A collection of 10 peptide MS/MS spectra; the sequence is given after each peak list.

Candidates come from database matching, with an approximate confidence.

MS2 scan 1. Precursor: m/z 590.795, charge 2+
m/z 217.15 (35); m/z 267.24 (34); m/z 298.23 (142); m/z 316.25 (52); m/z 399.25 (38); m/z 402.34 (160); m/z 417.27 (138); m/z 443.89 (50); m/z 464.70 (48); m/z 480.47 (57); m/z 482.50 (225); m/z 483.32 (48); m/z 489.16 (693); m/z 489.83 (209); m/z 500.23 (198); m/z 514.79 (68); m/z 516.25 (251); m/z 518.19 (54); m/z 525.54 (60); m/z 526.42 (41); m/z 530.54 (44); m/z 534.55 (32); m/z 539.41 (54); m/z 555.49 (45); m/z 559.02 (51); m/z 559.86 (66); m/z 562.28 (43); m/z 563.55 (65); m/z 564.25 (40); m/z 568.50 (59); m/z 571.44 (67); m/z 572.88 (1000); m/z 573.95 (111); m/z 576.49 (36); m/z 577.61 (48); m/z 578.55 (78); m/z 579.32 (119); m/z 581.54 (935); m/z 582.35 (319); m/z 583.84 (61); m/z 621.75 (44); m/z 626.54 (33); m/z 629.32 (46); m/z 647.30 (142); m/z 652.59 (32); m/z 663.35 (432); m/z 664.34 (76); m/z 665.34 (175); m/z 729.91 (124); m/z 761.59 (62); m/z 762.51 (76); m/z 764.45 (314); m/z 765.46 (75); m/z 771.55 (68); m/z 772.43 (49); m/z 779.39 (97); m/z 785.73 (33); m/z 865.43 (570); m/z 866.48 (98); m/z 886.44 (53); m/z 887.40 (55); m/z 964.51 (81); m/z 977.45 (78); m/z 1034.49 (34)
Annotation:
- y4, 402.34
- y5, 516.25
- y6, 663.35
- y7, 764.45
- y8, 865.43
- y9, 964.51
- b2, 217.15
- b3, 316.25
- b4, 417.27
- b5, 518.19
- b6, 665.34
- b7, 779.39
- b10, 1034.49
- b3-H2O, 298.23
- b4-H2O, 399.25
- b5-H2O, 500.23
- b6-H2O, 647.30
- prec-H2O²⁺, 581.54
- y6 isotope, 664.34
- y7 isotope, 765.46
- y8 isotope, 866.48
Top hit: DTVTTFNPGTK
Confidence in the match: near certain, 99%
Not ruled out: none found
Mods: none
Calculated monoisotopic mass: 1179.5772 Da
Explained intensity: 47%
Stretches of unproven order: D1-T2, P8-T10

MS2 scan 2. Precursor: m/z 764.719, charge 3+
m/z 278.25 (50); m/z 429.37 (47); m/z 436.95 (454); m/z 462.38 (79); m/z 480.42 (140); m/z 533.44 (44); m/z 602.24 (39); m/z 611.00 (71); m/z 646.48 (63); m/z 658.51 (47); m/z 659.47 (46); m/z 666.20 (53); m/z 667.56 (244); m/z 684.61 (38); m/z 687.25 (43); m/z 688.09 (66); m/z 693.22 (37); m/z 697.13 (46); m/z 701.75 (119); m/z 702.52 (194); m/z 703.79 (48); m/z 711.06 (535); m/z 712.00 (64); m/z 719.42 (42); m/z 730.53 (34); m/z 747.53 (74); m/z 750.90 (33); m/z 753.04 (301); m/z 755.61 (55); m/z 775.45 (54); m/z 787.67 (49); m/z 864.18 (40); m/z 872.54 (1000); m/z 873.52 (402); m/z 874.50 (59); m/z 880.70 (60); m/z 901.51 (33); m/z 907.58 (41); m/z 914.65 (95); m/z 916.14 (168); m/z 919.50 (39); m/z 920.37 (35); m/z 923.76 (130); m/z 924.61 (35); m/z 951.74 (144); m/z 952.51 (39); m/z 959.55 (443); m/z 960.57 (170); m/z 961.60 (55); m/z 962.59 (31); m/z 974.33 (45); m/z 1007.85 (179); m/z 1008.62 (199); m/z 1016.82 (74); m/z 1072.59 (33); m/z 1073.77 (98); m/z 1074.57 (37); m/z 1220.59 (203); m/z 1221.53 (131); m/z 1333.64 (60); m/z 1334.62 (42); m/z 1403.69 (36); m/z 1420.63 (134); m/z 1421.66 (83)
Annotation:
- y2, 278.25
- y4, 462.38
- y5, 533.44
- y6, 646.48
- y7, 775.45
- y8, 872.54
- y8²⁺, 436.95
- y9, 959.55
- y9²⁺, 480.42
- y10, 1072.59
- y15²⁺, 787.67
- y18²⁺, 923.76
- b7, 719.42
- b9, 919.50
- b12, 1220.59
- b12²⁺, 611.00
- b13, 1333.64
- b13²⁺, 667.56
- b14, 1420.63
- b14²⁺, 711.06
- b17²⁺, 880.70
- b18²⁺, 916.14
- b19²⁺, 951.74
- b21²⁺, 1073.77
- y18-H2O²⁺, 914.65
- b4-H2O, 429.37
- b9-H2O, 901.51
- b14-NH3, 1403.69
- b14-H2O²⁺, 701.75
- b20²⁺ or y20-H2O²⁺, 1007.85
- y8 isotope, 873.52
- y9 isotope, 960.57
- b12 isotope, 1221.53
- b13 isotope, 1334.62
- b14 isotope, 1421.66
Top hit: LFSVTGNAEEGDLSPELAAIMK
Confidence in the match: near certain, 99%
Not ruled out: none found
Mods: none
Calculated monoisotopic mass: 2291.1355 Da
Explained intensity: 75%
Stretches of unproven order: L1-V4, T5-N7, A8-E9, E10-D12

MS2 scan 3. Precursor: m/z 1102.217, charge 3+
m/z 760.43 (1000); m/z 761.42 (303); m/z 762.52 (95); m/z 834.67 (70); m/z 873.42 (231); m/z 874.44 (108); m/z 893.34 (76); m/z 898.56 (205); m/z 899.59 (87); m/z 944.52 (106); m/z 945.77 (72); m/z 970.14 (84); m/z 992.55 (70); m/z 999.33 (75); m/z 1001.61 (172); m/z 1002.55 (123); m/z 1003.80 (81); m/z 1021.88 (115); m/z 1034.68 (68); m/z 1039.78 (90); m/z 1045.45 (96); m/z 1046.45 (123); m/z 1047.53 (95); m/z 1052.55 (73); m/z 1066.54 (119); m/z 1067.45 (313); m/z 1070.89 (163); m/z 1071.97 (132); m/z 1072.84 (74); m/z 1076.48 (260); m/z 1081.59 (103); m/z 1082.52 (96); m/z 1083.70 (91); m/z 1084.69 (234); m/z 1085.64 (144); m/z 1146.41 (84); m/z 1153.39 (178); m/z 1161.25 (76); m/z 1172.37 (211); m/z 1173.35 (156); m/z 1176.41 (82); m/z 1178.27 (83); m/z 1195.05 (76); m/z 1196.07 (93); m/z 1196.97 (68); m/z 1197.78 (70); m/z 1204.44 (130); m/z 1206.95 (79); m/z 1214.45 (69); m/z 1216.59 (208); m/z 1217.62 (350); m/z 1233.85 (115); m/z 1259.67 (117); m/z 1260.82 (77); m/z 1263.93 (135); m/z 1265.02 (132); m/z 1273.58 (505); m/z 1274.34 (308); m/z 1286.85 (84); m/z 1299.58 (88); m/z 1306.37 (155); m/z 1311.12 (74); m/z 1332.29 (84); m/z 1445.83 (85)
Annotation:
- y6, 760.43
- y7, 873.42
- y8, 944.52
- y9, 1001.61
- y22²⁺, 1204.44
- b7, 898.56
- b8, 1045.45
- b9, 1146.41
- b18²⁺, 1066.54
- b22²⁺, 1216.59
- b23²⁺, 1273.58
- y10-H2O, 1084.69
- b21-H2O²⁺, 1172.37
- y6 isotope, 761.42
- y7 isotope, 874.44
- b7 isotope, 899.59
- y9 isotope, 1002.55
- y10-H2O isotope, 1085.64
Top hit: M(+15.99)FFEDLVFTGLQFLGQLEATGALPC(+57.02)QDLK
Confidence in the match: very likely, 90%
Not ruled out: none found
Mods: oxidation on M1 and carbamidomethylation on C25
Calculated monoisotopic mass: 3303.6196 Da
Explained intensity: 44%
Stretches of unproven order: M1-V7, G10-E18, A19-T20, P24-K29

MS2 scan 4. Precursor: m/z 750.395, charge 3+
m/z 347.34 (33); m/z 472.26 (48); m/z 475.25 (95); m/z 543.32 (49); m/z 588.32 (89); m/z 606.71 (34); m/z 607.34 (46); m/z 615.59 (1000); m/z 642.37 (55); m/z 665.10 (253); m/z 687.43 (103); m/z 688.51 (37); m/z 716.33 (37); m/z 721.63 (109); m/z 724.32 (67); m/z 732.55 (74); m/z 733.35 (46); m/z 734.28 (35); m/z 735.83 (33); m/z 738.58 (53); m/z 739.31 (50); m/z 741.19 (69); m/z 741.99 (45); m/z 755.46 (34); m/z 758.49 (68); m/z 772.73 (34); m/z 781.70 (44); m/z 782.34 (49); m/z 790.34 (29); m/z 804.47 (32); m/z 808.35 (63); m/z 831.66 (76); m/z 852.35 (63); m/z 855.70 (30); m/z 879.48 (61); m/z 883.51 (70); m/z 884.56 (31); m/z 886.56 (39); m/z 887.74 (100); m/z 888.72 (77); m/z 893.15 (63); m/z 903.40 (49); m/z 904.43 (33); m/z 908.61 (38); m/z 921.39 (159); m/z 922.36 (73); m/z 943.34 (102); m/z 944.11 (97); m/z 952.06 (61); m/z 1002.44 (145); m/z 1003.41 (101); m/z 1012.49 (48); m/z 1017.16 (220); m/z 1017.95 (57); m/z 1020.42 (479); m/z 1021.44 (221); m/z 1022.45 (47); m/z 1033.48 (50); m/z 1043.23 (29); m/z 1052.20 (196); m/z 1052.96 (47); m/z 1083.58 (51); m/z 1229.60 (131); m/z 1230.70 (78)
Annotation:
- y4, 475.25
- y5, 588.32
- y6, 687.43
- y7, 758.49
- y8, 886.56
- y9, 1033.48
- y11, 1229.60
- y11²⁺, 615.59
- y12²⁺, 665.10
- y13²⁺, 721.63
- y16²⁺, 893.15
- y18²⁺, 1017.16
- b7, 808.35
- b8, 921.39
- b9, 1020.42
- b16²⁺, 887.74
- b17²⁺, 952.06
- b19²⁺, 1052.20
- b7-H2O, 790.34
- b8-H2O, 903.40
- b9-H2O, 1002.44
- y17²⁺ or b17-H2O²⁺, 943.34
- y6 isotope, 688.51
- b8-H2O isotope, 904.43
- b8 isotope, 922.36
- b9-H2O isotope, 1003.41
- b9 isotope, 1021.44
- y11 isotope, 1230.70
Top hit: DTFTDDLLVPVFQAVLQEAK
Confidence in the match: near certain, 99%
Not ruled out: none found
Mods: none
Calculated monoisotopic mass: 2248.1627 Da
Explained intensity: 70%
Stretches of unproven order: D1-T2, F3-T4, D5-L7, P10-V11, E18-A19

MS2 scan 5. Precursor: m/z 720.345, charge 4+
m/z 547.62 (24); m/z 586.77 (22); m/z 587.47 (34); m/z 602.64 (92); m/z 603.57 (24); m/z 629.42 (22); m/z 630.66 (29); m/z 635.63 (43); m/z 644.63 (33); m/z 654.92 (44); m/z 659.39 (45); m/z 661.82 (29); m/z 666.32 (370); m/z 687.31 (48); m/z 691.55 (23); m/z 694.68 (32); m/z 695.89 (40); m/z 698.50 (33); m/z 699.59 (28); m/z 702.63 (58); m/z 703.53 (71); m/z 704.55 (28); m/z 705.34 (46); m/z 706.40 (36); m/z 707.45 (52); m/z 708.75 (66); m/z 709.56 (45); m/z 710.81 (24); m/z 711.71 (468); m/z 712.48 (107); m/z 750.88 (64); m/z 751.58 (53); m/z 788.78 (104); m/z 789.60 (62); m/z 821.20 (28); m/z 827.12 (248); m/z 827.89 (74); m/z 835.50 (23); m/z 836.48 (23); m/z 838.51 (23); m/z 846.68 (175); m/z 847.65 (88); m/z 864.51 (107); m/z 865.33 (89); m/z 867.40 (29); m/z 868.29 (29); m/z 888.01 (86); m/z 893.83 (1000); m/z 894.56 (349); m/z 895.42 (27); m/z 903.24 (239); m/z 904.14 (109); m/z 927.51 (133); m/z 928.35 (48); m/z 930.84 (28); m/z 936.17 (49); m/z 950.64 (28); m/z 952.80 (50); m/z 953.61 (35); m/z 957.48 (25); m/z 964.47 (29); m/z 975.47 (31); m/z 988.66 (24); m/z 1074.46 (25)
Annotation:
- y15²⁺, 846.68
- y16²⁺, 903.24
- y16³⁺, 602.64
- y22³⁺, 827.12
- y23³⁺, 864.51
- b6, 629.42
- b9, 975.47
- b10, 1074.46
- y14²⁺ or y21³⁺, 788.78
- y24³⁺ or y16-H2O²⁺, 893.83
- y8-H2O or y25³⁺, 927.51
Top hit: VTSLDLDC(+57.02)AVLDC(+57.02)EDGVAANKKEEAR
Confidence in the match: near certain, 99%
Not ruled out: none found
Mods: carbamidomethylation on C8 and carbamidomethylation on C13
Calculated monoisotopic mass: 2877.3484 Da
Explained intensity: 39%
Stretches of unproven order: V1-S3, D5-L6, D7-A9, D12-R26

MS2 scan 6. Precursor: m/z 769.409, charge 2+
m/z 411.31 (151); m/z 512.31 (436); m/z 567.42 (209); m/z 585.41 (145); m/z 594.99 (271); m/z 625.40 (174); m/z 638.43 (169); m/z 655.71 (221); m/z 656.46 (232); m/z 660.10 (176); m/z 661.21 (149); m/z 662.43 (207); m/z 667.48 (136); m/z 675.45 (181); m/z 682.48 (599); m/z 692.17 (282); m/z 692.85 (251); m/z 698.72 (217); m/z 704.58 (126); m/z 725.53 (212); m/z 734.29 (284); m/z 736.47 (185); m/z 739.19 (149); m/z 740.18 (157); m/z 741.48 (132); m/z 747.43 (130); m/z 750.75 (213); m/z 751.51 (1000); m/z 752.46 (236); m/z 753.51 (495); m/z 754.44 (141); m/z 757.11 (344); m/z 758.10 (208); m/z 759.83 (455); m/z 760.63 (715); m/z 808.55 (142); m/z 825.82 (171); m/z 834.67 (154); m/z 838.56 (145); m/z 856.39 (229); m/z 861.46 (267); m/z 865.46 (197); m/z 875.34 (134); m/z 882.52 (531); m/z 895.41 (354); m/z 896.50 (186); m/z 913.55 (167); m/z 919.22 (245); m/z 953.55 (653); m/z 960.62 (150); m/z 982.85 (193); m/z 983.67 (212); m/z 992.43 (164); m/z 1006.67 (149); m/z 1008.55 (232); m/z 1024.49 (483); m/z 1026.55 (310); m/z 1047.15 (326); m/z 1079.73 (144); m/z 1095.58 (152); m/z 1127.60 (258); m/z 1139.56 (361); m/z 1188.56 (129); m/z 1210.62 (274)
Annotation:
- y3, 411.31
- y4, 512.31
- y5, 625.40
- y6, 682.48
- y7, 753.51
- y8, 882.52
- y9, 953.55
- y10, 1024.49
- y11, 1095.58
- y12, 1210.62
- y13²⁺, 662.43
- b6, 585.41
- b7, 656.46
- b9, 856.39
- b10, 913.55
- b11, 1026.55
- b12, 1127.60
- y7-NH3, 736.47
- y8-NH3, 865.46
- b6-H2O, 567.42
- b7-H2O, 638.43
- b9-H2O, 838.56
- b11-H2O, 1008.55
- prec-H2O²⁺, 760.63
- y7 isotope, 754.44
Top hit: TLLDAAAEAGLTTYK
Confidence in the match: near certain, 99%
Not ruled out: none found
Mods: none
Calculated monoisotopic mass: 1536.8035 Da
Explained intensity: 45%
Stretches of unproven order: T1-L2, T13-K15

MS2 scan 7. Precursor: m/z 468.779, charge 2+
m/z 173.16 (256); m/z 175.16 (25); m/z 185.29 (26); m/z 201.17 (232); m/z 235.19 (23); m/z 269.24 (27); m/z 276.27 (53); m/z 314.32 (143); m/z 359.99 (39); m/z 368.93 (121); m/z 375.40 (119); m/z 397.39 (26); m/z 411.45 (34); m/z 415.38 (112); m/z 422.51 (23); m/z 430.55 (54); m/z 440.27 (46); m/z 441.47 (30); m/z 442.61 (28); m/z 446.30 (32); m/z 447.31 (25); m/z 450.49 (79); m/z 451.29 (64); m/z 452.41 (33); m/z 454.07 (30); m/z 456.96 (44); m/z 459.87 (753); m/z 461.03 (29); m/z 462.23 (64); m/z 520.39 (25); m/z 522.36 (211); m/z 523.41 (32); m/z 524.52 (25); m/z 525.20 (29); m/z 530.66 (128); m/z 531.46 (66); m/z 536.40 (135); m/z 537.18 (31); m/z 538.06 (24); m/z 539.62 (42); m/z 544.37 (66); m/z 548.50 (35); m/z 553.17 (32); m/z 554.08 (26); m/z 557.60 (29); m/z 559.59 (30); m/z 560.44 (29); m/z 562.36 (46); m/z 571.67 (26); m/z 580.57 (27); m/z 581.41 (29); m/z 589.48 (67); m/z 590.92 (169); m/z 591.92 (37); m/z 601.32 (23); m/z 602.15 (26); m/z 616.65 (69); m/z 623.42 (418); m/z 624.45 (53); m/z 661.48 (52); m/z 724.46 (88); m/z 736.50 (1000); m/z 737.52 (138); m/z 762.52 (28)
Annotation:
- y1, 175.16
- y2, 276.27
- y3, 375.40
- y4, 522.36
- y5, 623.42
- y6, 736.50
- y6²⁺, 368.93
- b2, 201.17
- b3, 314.32
- b4, 415.38
- b5, 562.36
- b6, 661.48
- b7, 762.52
- b4-H2O, 397.39
- b5-H2O, 544.37
- a2, 173.16
- prec-H2O²⁺, 459.87
- y4 isotope, 523.41
- y5 isotope, 624.45
- y6 isotope, 737.52
Top hit: SILTFVTR
Confidence in the match: near certain, 99%
Not ruled out: none found
Mods: none
Calculated monoisotopic mass: 935.5440 Da
Explained intensity: 66%
Stretches of unproven order: S1-I2

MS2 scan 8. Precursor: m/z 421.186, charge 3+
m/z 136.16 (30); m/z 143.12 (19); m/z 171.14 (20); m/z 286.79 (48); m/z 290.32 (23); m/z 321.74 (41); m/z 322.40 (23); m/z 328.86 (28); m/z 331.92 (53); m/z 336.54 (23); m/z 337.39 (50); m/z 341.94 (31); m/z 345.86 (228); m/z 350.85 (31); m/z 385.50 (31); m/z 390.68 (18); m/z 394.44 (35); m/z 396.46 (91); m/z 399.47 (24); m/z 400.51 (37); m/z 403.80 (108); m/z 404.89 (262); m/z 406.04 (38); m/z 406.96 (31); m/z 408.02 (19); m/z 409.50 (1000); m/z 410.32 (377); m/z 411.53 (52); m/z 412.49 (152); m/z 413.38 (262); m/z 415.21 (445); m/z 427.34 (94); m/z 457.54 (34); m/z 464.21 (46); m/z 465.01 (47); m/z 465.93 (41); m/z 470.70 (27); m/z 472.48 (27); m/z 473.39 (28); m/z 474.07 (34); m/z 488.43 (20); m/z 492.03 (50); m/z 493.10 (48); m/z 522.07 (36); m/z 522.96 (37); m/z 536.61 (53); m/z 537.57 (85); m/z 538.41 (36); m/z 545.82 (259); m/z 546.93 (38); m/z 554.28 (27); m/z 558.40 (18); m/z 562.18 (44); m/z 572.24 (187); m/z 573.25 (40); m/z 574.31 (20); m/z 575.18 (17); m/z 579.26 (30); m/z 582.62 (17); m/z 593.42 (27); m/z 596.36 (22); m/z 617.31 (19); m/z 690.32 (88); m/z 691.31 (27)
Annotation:
- y3, 409.50
- y4, 572.24
- b4, 562.18
- b5, 690.32
- b5²⁺, 345.86
- b6²⁺, 427.34
- prec-H2O³⁺, 415.21
- y3 isotope, 410.32
- y4 isotope, 573.25
- b5 isotope, 691.31
Top hit: YHFNQYSM(+15.99)R
Confidence in the match: very likely, 95%
Not ruled out: none found
Mods: oxidation on M8
Calculated monoisotopic mass: 1260.5346 Da
Explained intensity: 48%
Stretches of unproven order: Y1-N4, S7-R9

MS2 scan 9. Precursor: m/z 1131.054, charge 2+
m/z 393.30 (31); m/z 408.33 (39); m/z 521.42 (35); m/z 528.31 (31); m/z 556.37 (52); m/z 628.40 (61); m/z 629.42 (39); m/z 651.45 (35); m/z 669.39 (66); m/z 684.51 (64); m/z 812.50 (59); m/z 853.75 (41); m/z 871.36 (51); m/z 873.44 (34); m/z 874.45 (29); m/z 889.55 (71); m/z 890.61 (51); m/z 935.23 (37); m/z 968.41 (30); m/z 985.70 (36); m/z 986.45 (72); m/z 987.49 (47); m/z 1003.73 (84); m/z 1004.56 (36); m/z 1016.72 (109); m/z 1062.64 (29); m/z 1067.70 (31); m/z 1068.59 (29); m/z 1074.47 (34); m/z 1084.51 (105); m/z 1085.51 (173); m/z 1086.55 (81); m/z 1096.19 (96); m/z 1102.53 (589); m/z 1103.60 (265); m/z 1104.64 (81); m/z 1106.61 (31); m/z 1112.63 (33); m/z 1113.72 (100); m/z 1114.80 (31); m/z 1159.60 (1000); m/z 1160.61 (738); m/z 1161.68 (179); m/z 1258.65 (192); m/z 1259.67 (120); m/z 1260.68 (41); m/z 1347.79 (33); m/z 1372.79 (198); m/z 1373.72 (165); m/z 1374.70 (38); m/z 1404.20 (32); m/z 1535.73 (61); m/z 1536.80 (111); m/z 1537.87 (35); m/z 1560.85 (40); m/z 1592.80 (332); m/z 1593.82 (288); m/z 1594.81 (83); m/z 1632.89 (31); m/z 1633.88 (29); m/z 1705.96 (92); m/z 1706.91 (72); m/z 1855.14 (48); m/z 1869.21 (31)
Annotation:
- y3, 408.33
- y4, 521.42
- y5, 684.51
- y6, 812.50
- y8, 1062.64
- y9, 1159.60
- y10, 1258.65
- y11, 1372.79
- y12, 1535.73
- y13, 1592.80
- y14, 1705.96
- y15²⁺, 935.23
- y16²⁺, 1016.72
- b3, 393.30
- b4, 556.37
- b5, 669.39
- b7, 889.55
- b9, 1102.53
- b5-H2O, 651.45
- b7-H2O, 871.36
- b8-NH3, 986.45
- b9-H2O, 1084.51
- b9-NH3, 1085.51
- b13-NH3, 1560.85
- a4, 528.31
- b7 isotope, 890.61
- b8-NH3 isotope, 987.49
- b9-NH3 isotope, 1086.55
- b9 isotope, 1103.60
- y9 isotope, 1160.61
- y10 isotope, 1259.67
- y11 isotope, 1373.72
- y13 isotope, 1593.82
- y14 isotope, 1706.91
Top hit: TQYYIGYNVPSYQYLFNK
Confidence in the match: near certain, 99%
Not ruled out: none found
Mods: none
Calculated monoisotopic mass: 2260.0841 Da
Explained intensity: 78%
Stretches of unproven order: T1-Q2, S11-Y12, F16-K18

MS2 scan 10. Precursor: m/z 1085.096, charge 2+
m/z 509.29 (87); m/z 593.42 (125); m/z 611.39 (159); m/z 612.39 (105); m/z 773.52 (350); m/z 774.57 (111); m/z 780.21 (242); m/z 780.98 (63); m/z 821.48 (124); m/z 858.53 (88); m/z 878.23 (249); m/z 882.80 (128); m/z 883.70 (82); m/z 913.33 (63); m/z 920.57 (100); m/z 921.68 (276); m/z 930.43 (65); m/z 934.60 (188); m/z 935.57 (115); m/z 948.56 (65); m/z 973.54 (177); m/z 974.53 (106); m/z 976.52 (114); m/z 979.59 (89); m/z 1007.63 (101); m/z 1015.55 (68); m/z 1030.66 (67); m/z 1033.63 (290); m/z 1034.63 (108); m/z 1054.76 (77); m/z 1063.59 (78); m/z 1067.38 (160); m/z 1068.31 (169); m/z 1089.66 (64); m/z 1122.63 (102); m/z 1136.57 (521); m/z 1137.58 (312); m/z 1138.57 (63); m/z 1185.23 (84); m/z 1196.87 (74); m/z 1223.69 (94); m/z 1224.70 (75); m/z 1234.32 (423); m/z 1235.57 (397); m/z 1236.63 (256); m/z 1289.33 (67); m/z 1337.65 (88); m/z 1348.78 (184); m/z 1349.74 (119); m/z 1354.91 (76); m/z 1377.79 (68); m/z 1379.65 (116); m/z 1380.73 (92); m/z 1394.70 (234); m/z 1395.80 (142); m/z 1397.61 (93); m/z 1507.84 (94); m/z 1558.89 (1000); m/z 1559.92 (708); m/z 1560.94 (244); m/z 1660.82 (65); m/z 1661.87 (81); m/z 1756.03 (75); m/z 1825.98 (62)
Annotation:
- y8, 858.53
- y9, 973.54
- y10, 1136.57
- y12, 1348.78
- y14, 1558.89
- y14²⁺, 780.21
- y16²⁺, 878.23
- y17²⁺, 921.68
- b6, 611.39
- b8, 821.48
- b9, 934.60
- b10, 1033.63
- b11, 1196.87
- b6-H2O, 593.42
- b10-H2O, 1015.55
- b9 isotope, 935.57
- y9 isotope, 974.53
- b10 isotope, 1034.63
- y10 isotope, 1137.58
- y12 isotope, 1349.74
- y14 isotope, 1559.92
Top hit: VIDSPVPLLVYDNGENVVVK
Confidence in the match: very likely, 90%
Not ruled out: none found
Mods: none
Calculated monoisotopic mass: 2168.1729 Da
Explained intensity: 50%
Stretches of unproven order: V1-D3, P5-V6, P7-L8, N13-K20

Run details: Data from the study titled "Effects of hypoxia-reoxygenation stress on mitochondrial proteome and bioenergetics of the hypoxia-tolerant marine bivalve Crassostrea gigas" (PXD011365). Taxonomy: Magallana gigas. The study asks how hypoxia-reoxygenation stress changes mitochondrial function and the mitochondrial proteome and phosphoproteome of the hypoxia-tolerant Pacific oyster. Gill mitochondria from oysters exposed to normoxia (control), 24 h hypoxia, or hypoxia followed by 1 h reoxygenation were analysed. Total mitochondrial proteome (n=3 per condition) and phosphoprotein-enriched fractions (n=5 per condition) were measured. The digesting enzyme was trypsin. Fragments were measured at unit resolution, so match them within 0.5 m/z.